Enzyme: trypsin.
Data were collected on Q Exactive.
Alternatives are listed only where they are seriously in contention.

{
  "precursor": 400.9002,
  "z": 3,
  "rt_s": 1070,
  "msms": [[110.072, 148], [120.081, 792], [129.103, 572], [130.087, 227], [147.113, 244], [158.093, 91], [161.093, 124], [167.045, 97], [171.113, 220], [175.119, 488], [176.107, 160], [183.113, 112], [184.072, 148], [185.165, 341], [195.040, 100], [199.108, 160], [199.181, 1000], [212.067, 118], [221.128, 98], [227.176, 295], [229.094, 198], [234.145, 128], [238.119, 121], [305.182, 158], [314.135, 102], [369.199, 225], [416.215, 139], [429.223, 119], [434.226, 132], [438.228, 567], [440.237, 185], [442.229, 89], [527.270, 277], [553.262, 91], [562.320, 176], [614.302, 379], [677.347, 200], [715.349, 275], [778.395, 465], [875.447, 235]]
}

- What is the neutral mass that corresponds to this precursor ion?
  From (m/z − 1.00728) × 3 we get 1199.679 Da.

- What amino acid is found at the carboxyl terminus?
  The residue is lysine (K).

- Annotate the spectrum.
  147.113 (y1 +K) | 234.145 (y2 +S) | 305.182 (y3 +A) | 434.226 (y4 +E) | 562.320 (y5 +K) | 677.347 (y6 +D) | 778.395 (y7 +T) | 875.447 (y8 +P) | 438.228 (y8^2+) | 227.176 (b2 +LI) | 129.103 (y1-H2O) | 130.087 (y1-NH3) | 416.215 (y4-H2O) | 429.223 (y8-H2O^2+) | 199.181 (a2) | 171.113 (internal-PT-CO) | 199.108 (internal-PT) | 314.135 (internal-PTD) | 442.229 (internal-PTDK)

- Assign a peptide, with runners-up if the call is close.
  LIVPTDKEASK (confidence 99%)